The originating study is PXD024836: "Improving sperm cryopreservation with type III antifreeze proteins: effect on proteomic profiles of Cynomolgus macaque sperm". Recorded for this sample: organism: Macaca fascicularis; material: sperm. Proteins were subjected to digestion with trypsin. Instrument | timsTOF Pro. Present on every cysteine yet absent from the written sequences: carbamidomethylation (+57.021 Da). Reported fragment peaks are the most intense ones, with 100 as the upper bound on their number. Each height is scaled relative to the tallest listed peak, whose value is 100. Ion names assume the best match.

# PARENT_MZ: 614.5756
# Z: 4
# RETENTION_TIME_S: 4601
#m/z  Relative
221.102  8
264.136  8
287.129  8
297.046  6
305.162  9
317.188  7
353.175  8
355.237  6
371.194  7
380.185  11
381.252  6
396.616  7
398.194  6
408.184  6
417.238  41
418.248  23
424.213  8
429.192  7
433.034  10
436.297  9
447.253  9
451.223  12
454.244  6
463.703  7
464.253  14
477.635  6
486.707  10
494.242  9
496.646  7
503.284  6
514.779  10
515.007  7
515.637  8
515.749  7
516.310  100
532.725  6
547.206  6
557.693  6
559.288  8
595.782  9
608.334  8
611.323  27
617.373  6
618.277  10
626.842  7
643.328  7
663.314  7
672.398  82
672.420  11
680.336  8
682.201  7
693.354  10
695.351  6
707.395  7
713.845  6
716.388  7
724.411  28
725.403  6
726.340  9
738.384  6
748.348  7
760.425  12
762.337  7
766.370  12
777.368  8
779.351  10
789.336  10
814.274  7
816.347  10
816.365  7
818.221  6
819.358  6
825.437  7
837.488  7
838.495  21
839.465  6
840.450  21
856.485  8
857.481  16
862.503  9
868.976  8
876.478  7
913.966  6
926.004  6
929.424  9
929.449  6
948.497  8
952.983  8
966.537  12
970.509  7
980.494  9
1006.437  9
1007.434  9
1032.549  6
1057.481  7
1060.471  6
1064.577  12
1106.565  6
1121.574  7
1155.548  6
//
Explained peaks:
* 516.31 = y4
* 672.40 = y6
* 417.24 = y3
* 840.45 = y8-NH3
* 857.48 = y8
* 970.51 = b18++
* 1106.57 = y20-NH3++
* 839.47 = y8-H2O
* 926.00 = y17++
* 355.24 = b3
Likeliest peptide: LLQYSDALEHLLTTGQGVVLER
Match probability: 0.90
Modified residues: none
Monoisotopic mass: 2454.3118 Da
Precursor mass error: -15.7 ppm
Backbone bonds with an ion: 6 of 21
Observed mass: 2454.273 Da
Residues whose order the peaks leave open: L1-Q3, Y4-S5, D6-T14, G15-Q16, G17-V18, L20-R22